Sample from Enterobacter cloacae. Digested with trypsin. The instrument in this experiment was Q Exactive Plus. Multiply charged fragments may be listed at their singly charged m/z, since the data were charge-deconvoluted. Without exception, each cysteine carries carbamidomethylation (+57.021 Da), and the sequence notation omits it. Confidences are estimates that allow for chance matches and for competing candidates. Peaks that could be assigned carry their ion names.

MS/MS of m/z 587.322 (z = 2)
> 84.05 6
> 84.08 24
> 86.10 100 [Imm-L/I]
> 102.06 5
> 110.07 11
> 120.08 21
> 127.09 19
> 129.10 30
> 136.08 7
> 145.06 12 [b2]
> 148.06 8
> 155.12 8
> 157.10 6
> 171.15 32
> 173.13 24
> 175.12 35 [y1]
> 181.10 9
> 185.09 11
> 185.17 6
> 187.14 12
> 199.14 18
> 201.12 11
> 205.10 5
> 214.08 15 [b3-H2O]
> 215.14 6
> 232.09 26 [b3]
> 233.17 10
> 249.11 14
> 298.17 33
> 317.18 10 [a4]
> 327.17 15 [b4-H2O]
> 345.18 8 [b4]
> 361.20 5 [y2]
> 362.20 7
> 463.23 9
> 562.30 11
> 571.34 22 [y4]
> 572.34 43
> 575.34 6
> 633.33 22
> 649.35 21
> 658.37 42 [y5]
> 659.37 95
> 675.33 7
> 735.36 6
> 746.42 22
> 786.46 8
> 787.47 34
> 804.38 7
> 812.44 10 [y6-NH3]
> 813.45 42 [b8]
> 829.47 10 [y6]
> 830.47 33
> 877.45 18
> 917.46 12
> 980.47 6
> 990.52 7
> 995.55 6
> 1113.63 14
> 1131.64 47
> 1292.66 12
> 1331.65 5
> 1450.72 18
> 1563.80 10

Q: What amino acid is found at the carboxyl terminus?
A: It is arginine (R).

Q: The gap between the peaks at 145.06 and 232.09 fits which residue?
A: Subtraction gives 87.03, which matches the residue mass of serine (S) (87.03).

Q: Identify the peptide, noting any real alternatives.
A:
1. SGSIK[+43.0058]SPIWR - 0.90

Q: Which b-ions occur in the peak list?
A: b2, b3, b4 and b8.

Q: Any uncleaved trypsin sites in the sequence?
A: No, none.

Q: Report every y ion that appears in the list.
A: y1, y2, y4, y5 and y6.